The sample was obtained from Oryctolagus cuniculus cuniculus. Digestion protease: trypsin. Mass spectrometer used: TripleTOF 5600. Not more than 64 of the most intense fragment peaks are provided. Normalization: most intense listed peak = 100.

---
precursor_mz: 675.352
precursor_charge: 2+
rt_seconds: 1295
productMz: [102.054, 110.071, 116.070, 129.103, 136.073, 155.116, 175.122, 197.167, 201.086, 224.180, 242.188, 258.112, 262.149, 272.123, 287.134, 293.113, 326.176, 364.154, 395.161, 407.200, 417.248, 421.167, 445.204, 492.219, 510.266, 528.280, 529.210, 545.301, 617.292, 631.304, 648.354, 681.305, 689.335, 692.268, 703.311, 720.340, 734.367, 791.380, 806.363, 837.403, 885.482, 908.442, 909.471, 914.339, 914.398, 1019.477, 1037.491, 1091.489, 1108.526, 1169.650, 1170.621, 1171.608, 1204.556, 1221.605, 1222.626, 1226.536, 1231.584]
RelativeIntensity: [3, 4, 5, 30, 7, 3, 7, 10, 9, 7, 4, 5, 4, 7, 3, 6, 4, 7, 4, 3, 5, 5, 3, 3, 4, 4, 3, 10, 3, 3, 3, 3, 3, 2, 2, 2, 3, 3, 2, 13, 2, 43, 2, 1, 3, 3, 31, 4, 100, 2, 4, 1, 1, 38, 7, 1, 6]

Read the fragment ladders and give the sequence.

The precursor ion (m/z 675.352, charge 2+) has a neutral mass of 1348.689 Da.

Starting from water plus a proton (19.018), the y series reads from the C-terminus:
y1 175.122: +156.104 = R
y3 417.248: +242.126 = a gap (could be E + L/I, or K + N, in either order)
y4 545.301: +128.053 = Q
y6 837.403: +292.102 = a gap (could be E + Y, in either order)
y7 908.442: +71.039 = A
y8 1037.491: +129.049 = E
y9 1108.526: +71.035 = A
y10 1221.605: +113.079 = L/I
From the last y ion to the whole peptide (MH+): 128.09 = K

Putting the steps together: KLAEA{292.102}Q{242.126}R. This is not a full sequence. L stands for leucine or isoleucine, which have the same mass.

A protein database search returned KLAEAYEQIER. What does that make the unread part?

292.102 Da is YE, whose residues add up to 292.106.
242.126 Da is IE, whose residues add up to 242.127.
Total: 1348.699 Da calculated, 1348.689 Da from the precursor.

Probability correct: 99%
Explained peaks: imm(E) 102.054, imm(Y) 136.073, y1 175.122, int AE 201.086, b2 242.188, int AEA 272.123, y2-NH3 287.134, int YE 293.113, y3 417.248, y4-NH3 528.280, y4 545.301, y6 837.403, y7 908.442, y8-H2O 1019.477, y8 1037.491, y9-NH3 1091.489, y9 1108.526, y10 1221.605